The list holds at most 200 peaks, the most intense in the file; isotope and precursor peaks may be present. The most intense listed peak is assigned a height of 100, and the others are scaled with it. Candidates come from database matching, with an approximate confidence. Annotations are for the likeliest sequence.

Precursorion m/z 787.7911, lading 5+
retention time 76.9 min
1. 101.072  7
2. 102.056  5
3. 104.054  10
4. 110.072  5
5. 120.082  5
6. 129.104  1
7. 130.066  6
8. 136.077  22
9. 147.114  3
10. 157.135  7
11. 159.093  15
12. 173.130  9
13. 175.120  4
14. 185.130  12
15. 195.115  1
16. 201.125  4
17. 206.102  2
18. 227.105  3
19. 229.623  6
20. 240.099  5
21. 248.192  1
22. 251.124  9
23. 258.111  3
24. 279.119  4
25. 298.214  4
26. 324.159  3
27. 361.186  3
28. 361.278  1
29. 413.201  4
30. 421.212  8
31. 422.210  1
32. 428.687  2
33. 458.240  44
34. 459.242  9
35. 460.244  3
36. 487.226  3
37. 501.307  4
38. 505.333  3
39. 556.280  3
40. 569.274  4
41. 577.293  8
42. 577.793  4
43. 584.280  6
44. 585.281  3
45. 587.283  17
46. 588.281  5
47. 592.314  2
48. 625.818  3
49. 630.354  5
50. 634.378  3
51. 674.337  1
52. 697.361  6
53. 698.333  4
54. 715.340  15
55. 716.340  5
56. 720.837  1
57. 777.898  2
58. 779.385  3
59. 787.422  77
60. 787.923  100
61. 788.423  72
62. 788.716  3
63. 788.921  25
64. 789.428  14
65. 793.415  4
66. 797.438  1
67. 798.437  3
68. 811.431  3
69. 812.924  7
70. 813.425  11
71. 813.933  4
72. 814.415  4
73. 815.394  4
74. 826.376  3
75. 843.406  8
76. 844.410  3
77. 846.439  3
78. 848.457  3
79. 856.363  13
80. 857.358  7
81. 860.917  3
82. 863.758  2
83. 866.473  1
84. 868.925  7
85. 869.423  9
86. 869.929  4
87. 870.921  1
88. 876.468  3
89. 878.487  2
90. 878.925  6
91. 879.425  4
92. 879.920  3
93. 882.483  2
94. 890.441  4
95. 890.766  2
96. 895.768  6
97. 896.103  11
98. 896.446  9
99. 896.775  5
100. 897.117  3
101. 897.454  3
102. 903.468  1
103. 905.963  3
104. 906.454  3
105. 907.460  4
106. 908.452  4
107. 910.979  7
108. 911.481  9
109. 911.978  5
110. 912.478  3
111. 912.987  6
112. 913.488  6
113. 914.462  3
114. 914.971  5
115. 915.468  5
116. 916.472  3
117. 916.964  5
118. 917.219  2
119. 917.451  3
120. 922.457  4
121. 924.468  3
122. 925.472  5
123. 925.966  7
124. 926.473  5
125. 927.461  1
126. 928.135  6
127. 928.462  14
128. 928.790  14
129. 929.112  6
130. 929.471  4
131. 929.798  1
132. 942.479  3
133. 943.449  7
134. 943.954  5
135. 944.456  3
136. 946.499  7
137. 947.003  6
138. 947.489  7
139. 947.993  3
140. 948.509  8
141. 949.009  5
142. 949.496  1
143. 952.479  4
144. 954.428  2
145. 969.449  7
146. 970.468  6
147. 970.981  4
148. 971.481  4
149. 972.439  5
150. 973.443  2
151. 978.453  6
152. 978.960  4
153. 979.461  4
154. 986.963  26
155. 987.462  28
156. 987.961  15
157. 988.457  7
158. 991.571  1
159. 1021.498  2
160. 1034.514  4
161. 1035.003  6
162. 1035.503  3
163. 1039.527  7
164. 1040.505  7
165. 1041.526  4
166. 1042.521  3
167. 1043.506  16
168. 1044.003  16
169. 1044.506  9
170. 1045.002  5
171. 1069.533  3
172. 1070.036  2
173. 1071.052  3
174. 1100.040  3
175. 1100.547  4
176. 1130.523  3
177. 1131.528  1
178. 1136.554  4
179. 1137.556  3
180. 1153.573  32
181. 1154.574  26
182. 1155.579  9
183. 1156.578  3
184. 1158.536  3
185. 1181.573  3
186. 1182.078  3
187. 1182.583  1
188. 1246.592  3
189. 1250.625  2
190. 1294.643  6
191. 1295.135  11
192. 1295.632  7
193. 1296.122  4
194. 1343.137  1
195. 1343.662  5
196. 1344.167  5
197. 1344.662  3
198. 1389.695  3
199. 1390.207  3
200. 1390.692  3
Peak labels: 175.12 (y1 +R), 361.19 (y3 +GE), 458.24 (y4 +P), 229.62 (y4^2+), 587.28 (y5 +E), 715.34 (y6 +Q), 843.41 (y7 +Q), 422.21 (y7^2+), 972.44 (y8 +E), 1158.54 (y9 +W), 878.93 (y14^2+), 943.45 (y15^2+ +E), 986.96 (y16^2+ +S), 1043.51 (y17^2+ +L), 1100.04 (y18^2+ +L), 1181.57 (y19^2+ +Y), 1294.64 (y21^2+ +PE), 1343.14 (y22^2+ +P), 895.77 (y22^3+), 928.14 (y23^3+ +P), 185.13 (b2 +LA), 298.21 (b3 +L), 876.47 (b9), 1039.53 (b10 +Y), 1153.57 (b11 +N), 577.29 (b11^2+), 1250.63 (b12 +P), 625.82 (b12^2+), 674.34 (b13^2+ +P), 868.93 (b16^2+ +PEY), 925.47 (b17^2+ +L), 569.27 (y5-H2O), 826.38 (y7-NH3), 413.20 (y7-H2O^2+), 954.43 (y8-H2O), 978.45 (y16-NH3^2+), 1034.51 (y17-H2O^2+), 1035.00 (y17-NH3^2+), 1136.55 (b11-NH3), 916.96 (b17-NH3^2+), 157.14 (a2), 173.13 (LS-CO internal), 195.12 (PP internal), 201.13 (LS internal), 227.11 (PE internal), 240.10 (EQ-H2O internal), 258.11 (EQ internal), 324.16 (PPE internal), 421.21 (PPPE internal), 487.23 (PPEY internal), 584.28 (PPPEY internal), 697.36 (PPPEYL internal), 101.07 (immonium Q), 102.06 (immonium E), 110.07 (immonium H), 136.08 (immonium Y), 159.09 (immonium W), 459.24 (y4 isotope), 460.24 (y4 2nd isotope), 577.79 (b11^2+ isotope), 585.28 (PPPEY internal isotope), 588.28 (y5 isotope), 716.34 (y6 isotope), 844.41 (y7 isotope), 869.42 (b16^2+ isotope), 869.93 (b16^2+ 2nd isotope), 879.43 (y14^2+ isotope), 879.92 (y14^2+ 2nd isotope), 896.10 (y22^3+ isotope), 925.97 (b17^2+ isotope), 926.47 (b17^2+ 2nd isotope), 928.46 (y23^3+ isotope), 928.79 (y23^3+ 2nd isotope), 943.95 (y15^2+ isotope), 944.46 (y15^2+ 2nd isotope), 973.44 (y8 isotope), 978.96 (y16-NH3^2+ isotope), 979.46 (y16-NH3^2+ 2nd isotope), 987.46 (y16^2+ isotope), 987.96 (y16^2+ 2nd isotope), 988.46 (y16^2+ 3rd isotope), 1035.50 (y17-NH3^2+ isotope), 1044.00 (y17^2+ isotope), 1044.51 (y17^2+ 2nd isotope), 1045.00 (y17^2+ 3rd isotope), 1100.55 (y18^2+ isotope), 1137.56 (b11-NH3 isotope), 1154.57 (b11 isotope), 1155.58 (b11 2nd isotope), 1156.58 (b11 3rd isotope), 1182.08 (y19^2+ isotope), 1182.58 (y19^2+ 2nd isotope), 1295.14 (y21^2+ isotope), 1295.63 (y21^2+ 2nd isotope)
Ranking:
- LALPGHAESYNPPPEYLLSEEERLAWEQQEPGER, secure
Matched intensity: 50%
Backbone bonds with an ion: 21 of 33
Protein's organism: Homo sapiens
Stretches of unproven order: L1-A2, P4-S9, P14-E15, E21-A25, G32-E33

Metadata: Sample from Homo sapiens. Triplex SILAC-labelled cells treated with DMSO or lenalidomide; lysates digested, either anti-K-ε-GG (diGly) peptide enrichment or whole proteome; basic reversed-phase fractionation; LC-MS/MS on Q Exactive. Conditions of this sample: extract: whole proteome; method: triplex SILAC (light/medium/heavy), basic reversed-phase fractionation, Q Exactive; silac mix: light lenalidomide 1 uM, medium lenalidomide 10 uM, heavy DMSO; fraction: 01. Cleaved with trypsin. Fragmentation mode: HCD.